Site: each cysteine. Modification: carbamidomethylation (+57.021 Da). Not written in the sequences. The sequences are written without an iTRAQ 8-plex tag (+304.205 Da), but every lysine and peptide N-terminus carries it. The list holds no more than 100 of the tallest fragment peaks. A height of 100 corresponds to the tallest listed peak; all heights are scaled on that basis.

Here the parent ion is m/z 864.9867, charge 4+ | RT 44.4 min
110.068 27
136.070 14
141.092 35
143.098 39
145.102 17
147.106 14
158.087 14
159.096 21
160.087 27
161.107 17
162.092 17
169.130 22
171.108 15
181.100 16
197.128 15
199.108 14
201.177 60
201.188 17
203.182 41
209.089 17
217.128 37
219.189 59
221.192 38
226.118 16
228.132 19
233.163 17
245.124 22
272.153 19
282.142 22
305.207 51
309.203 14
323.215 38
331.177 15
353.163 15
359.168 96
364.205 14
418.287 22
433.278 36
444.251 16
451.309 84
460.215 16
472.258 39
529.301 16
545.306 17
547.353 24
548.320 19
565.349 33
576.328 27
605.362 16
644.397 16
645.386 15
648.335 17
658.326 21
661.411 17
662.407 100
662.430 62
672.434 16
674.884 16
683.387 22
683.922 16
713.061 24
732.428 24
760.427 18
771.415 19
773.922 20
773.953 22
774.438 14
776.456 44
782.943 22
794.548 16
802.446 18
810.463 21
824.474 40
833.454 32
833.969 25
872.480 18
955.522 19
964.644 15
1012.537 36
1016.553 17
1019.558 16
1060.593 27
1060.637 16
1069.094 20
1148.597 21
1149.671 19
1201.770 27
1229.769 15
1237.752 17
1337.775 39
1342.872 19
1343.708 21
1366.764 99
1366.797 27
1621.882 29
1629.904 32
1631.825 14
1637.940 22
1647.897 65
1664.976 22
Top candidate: QKVEGSEPTTPFNLFIGNLNPNK
Probability correct: 99%
Modifications: only the fixed ones
Chemical formula: C135[13C]21H250N39[15N]3O45
Calculated mass: 3455.9181 Da
Precursor mass error: -0.1 ppm
Explained intensity: 34%
Source protein: Nucleolin (Ncl, P09405)
Position in protein: 298-320
Organism: Mus musculus
Observed mass: 3455.918 Da
Residues the ladder does not order: K2-V3, G5-S6, P11-F12, F15-I16, G17-L19, P21-N22
Fragment matches: 662.407 is y3, 1366.764 is b7, 359.168 is PFN internal, 451.309 is y1, 1647.897 is b10-18, 776.456 is y4, 824.474 is b10-18^2, 433.278 is b1, 1012.537 is b13^2, 833.454 is b10^2, 1060.593 is y7, 547.353 is b4^2, 732.428 is b8^2, 773.953 is b9-18^2, 782.943 is b9^2, 1069.094 is b14^2, 955.522 is b12^2, 1237.752 is b6, 460.215 is TPFN internal, 644.397 is y3-18, 674.884 is b7-18^2, 645.386 is y3-17, 964.644 is b3, 774.438 is y11^2

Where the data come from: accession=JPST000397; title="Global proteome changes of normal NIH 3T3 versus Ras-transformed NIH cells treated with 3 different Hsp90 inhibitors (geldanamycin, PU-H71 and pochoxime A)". Origin (species): Mus musculus. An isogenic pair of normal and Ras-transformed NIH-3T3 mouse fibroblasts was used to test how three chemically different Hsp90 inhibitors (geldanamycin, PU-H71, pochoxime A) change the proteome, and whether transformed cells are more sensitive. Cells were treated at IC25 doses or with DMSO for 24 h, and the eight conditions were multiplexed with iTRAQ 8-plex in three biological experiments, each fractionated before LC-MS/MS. Conditions of this sample: material: cultured fibroblast cells; time: 24 h treatment; medium: DMEM with 10% fetal bovine serum; mixed in run: normal NIH-3T3 and Ras-transformed NIH-3T3 cells treated with vehicle (DMSO), geldanamycin, PU-H71 or pochoxime A. For digestion, trypsin was used. Note that the instrument was TripleTOF 5600.